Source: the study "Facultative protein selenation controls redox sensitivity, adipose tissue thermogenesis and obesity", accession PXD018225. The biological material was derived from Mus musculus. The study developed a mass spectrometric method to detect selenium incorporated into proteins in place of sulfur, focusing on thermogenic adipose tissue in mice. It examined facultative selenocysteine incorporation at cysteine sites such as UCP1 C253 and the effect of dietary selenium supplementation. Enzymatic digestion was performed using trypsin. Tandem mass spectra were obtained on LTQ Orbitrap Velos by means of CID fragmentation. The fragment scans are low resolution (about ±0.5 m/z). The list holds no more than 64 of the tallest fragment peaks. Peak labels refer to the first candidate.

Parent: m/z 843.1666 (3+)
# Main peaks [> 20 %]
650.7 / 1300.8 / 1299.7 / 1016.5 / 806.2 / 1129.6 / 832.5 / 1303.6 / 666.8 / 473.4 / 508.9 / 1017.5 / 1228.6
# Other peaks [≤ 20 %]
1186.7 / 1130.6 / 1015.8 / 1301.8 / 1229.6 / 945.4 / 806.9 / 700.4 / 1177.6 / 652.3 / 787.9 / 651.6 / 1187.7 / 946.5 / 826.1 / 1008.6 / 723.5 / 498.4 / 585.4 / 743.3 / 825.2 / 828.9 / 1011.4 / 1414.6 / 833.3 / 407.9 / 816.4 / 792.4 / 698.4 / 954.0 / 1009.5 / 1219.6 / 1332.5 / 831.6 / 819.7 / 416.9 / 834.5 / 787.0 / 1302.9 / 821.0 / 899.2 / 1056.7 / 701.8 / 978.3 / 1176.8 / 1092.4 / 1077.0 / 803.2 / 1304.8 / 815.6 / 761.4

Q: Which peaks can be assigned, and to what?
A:
- y9++, 650.7
- y9, 1299.7
- b7, 1016.5
- b8, 1129.6
- b6++, 473.4
- b7++, 508.9
- b7 isotope, 1017.5
- b9, 1228.6
- b8 isotope, 1130.6
- b14++, 1015.8
- b9 isotope, 1229.6
- b6, 945.4
- y10++, 700.4
- b17++, 1177.6
- y16+++, 652.3
- b6 isotope, 946.5
- y4, 498.4
- b4-H2O, 743.3
- y16++, 978.3
- y17++, 1092.4
- b4, 761.4

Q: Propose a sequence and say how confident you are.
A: [TMT6plex]-DC[Nethylmaleimide]TSALALVPFSIK[TMT6plex]PLLR (confident)